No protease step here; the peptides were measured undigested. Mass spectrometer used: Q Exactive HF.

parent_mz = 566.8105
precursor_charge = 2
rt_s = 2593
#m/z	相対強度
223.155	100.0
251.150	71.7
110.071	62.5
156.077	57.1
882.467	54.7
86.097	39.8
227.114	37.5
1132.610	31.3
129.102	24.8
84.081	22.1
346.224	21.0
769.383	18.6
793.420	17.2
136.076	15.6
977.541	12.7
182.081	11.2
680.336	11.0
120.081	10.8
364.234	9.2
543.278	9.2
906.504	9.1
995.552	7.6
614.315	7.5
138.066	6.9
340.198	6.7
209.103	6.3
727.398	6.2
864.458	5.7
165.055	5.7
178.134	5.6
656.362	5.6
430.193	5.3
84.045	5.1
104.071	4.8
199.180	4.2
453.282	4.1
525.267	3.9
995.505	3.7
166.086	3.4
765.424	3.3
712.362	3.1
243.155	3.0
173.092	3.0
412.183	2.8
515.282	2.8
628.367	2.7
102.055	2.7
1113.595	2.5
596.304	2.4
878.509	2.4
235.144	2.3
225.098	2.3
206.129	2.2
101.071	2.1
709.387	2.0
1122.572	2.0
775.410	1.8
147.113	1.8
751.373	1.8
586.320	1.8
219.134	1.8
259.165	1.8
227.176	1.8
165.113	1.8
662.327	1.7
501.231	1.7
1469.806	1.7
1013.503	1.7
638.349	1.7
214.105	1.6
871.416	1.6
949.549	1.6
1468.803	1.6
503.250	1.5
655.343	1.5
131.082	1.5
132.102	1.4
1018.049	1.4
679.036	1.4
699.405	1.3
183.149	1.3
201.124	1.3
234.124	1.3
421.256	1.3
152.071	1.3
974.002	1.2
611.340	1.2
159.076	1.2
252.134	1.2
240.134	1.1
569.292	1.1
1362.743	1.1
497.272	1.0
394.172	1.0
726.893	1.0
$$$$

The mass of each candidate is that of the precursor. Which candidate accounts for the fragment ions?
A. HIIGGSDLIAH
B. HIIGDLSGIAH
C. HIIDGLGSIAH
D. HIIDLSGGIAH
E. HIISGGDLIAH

A
Matches among the b and y ions: 16 for A, 13 for B, 11 for C, 11 for D and 13 for E.

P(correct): 0.99
Peak identities:
ion	m/z
y1	156.08
y2	227.11
y3	340.20
y4	453.28
y6	655.34
y7	712.36
y8	769.38
y9	882.47
y10	995.55
b2	251.15
b3	364.23
b4	421.26
b7	680.34
b8	793.42
b9	906.50
b10	977.54
y1-H2O	138.07
y2-H2O	209.10
y8-H2O	751.37
y9-H2O	864.46
b3-H2O	346.22
b7-H2O	662.33
b8-H2O	775.41
a2	223.16
a8	765.42
a9	878.51
a10	949.55
precursor	1132.61
internal II-CO	199.18
internal II	227.18
imm. L/I	86.10
imm. H	110.07